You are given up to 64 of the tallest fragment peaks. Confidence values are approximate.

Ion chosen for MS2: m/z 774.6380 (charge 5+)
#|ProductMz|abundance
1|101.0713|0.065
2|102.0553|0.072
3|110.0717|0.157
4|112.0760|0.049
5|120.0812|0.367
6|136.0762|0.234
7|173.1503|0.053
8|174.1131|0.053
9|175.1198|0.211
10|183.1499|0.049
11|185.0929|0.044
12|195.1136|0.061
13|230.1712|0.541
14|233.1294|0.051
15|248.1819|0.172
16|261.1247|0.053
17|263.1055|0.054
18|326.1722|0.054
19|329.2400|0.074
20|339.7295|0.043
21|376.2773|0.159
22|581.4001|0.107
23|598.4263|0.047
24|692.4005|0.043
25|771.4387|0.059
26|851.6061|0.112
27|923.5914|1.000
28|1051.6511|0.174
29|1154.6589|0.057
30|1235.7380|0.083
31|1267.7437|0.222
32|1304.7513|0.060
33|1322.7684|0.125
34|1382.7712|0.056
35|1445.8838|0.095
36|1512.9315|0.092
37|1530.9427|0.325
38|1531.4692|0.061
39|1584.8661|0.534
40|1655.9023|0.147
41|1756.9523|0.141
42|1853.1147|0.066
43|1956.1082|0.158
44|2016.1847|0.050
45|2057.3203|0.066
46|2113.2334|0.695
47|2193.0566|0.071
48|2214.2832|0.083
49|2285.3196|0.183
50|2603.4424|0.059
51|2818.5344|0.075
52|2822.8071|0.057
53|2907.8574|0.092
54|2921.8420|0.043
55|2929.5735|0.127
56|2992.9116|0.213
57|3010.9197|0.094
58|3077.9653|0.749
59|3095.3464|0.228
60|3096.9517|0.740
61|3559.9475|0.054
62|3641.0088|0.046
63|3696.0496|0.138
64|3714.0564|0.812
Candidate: [TMT6plex]-VIRPLDQPSSFDATPYIK[TMT6plex]DLFTC[Carbamidomethyl]TIK[TMT6plex]R (99%)
Theoretical neutral mass: 3868.1530 Da
Mass error: +0.2 ppm
Share of listed intensity explained: 53%
Cleavages seen: 15 of 26
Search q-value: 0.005
Taxon: Homo sapiens
Order not fixed by the main ion series: I2-R3, P4-D6, P8-S9, F11-D12, I17-K18, F21-K26
Peak assignments: y1+ (175.1198), y7+ (1154.6589), y8+ (1267.7437), y9+ (1382.7712), y11+ (1853.1147), y12+ (2016.1847), y13+ (2113.2334), y14+ (2214.2832), y15+ (2285.3196), y20+ (2818.5344), b1+ (329.2400), b3+ (598.4263), b6+ (923.5914), b7+ (1051.6511), b9+ (1235.7380), b10+ (1322.7684), b12+ (1584.8661), b13+ (1655.9023), b14+ (1756.9523), y21-NH3+ (2929.5735), b3-NH3+ (581.4001), b4-NH3++ (339.7295), b10-H2O+ (1304.7513), int PS (185.0929), int PY-CO (233.1294), int PY (261.1247), int FD (263.1055), int PLD (326.1722), Q immonium (101.0713), F immonium (120.0812), Y immonium (136.0762), cleaved tag (230.1712)

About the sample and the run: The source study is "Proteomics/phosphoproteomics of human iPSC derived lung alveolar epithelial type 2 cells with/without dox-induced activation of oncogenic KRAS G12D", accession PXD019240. The material is from Homo sapiens. The protease here was trypsin. Instrument used: Q Exactive HF-X. Processing: isotope clusters collapsed and converted to charge 1; other peaks left as measured.